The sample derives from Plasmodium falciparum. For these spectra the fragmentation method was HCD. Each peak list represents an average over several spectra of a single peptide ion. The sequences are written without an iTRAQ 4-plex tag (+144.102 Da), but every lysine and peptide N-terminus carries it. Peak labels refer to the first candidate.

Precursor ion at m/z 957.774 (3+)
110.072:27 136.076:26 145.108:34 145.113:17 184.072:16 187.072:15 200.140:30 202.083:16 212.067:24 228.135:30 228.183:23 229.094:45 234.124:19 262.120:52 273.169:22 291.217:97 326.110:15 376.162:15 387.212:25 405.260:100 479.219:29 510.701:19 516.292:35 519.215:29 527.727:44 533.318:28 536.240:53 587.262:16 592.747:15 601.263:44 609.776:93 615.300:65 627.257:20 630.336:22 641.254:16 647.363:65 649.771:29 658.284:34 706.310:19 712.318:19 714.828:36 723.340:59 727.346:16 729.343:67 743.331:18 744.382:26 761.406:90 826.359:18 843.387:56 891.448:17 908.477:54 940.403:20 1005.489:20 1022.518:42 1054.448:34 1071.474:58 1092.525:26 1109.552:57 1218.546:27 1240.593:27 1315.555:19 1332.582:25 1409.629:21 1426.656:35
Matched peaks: 405.26 -> y2, 291.22 -> y1, 761.41 -> y5, 729.34 -> b5, 647.36 -> y4, 615.30 -> b4, 1071.47 -> b8, 1109.55 -> y8, 843.39 -> b6, 908.48 -> y6, 262.12 -> int NF, 229.09 -> int NN, 1022.52 -> y7, 516.29 -> y3-NH3, 1426.66 -> y11, 145.11 -> intact tag, 1054.45 -> b8-NH3, 200.14 -> int NI-CO, 228.14 -> int NI, 533.32 -> y3, 1240.59 -> y9, 1218.55 -> b9, 1092.53 -> y8-NH3, 744.38 -> y5-NH3, 1332.58 -> b10, 387.21 -> b2, 273.17 -> b1, 630.34 -> y4-NH3, 1409.63 -> y11-NH3, 1005.49 -> y7-NH3, 940.40 -> b7-NH3, 234.12 -> int NF-CO, 712.32 -> b5-NH3, 1315.56 -> b10-NH3, 826.36 -> b6-NH3, 891.45 -> y6-NH3, 202.08 -> int SN, 184.07 -> int SN-H2O, 187.07 -> int GE, 376.16 -> int NNF
First choice: QNNNNNNNFNIGEMSNFNNQNK (confidence 99%)
Chemical formula: C111[13C]6H179N39[15N]2O42S; Matched intensity: 67%; Cleavages seen: 18 of 21; Order taken from the database: G12-E13